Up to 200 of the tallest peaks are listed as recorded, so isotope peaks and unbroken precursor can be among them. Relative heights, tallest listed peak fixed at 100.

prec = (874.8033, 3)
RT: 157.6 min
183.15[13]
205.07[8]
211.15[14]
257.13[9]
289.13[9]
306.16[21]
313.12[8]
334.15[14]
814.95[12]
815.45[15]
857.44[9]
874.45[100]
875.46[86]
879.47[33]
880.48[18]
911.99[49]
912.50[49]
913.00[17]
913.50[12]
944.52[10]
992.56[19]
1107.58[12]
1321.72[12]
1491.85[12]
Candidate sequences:
* WFQQPIPPHGITLDIPMSYLLR | 90%
PTMs: none
Calculated monoisotopic mass: 2621.3828 Da
Precursor error: +2.0 ppm
Intensity explained: 37%
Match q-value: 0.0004
Protein's organism: Cupriavidus metallidurans
Measured neutral mass: 2621.388 Da
Assigned peaks:
m/z 879.47: y7
m/z 992.56: y8
m/z 1107.58: y9
m/z 1321.72: y11
m/z 1491.85: y13
m/z 814.95: y14^2
m/z 911.99: y16^2
m/z 334.15: b2
m/z 306.16: a2
m/z 257.13: internal-QQ
m/z 815.45: y14^2 M+1

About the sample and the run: Species: Cupriavidus metallidurans CH34. Experimental condition: medium: Tris-buffered mineral salt medium with sodium gluconate. Enzyme used for proteolysis: trypsin. Which instrument and fragmentation? Orbitrap Exploris 480 and HCD.